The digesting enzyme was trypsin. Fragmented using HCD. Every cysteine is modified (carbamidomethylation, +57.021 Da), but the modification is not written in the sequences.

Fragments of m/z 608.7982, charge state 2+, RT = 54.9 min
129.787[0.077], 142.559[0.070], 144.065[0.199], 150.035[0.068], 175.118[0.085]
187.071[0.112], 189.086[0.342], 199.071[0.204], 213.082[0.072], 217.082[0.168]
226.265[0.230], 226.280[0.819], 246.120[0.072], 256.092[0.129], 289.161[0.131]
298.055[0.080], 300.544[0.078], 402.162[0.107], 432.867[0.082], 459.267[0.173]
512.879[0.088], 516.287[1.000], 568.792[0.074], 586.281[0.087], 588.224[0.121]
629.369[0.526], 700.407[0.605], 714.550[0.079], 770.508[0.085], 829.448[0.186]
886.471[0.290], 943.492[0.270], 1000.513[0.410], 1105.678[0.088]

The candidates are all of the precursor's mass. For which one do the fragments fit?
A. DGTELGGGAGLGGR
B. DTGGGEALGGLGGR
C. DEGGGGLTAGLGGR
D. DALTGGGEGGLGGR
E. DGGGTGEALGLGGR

Choice B (DTGGGEALGGLGGR). The b and y ions that match come to 4 for A, 12 for B, 3 for C, 5 for D and 4 for E.

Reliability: almost certain
Fragment matches: 516.287 -> y6; 700.407 -> y8; 629.369 -> y7; 1000.513 -> y12; 189.086 -> a2; 886.471 -> y10; 943.492 -> y11; 199.071 -> b2-H2O; 829.448 -> y9; 459.267 -> y5; 217.082 -> b2; 289.161 -> y3; 256.092 -> b3-H2O; 588.224 -> b7; 187.071 -> int GE; 175.118 -> y1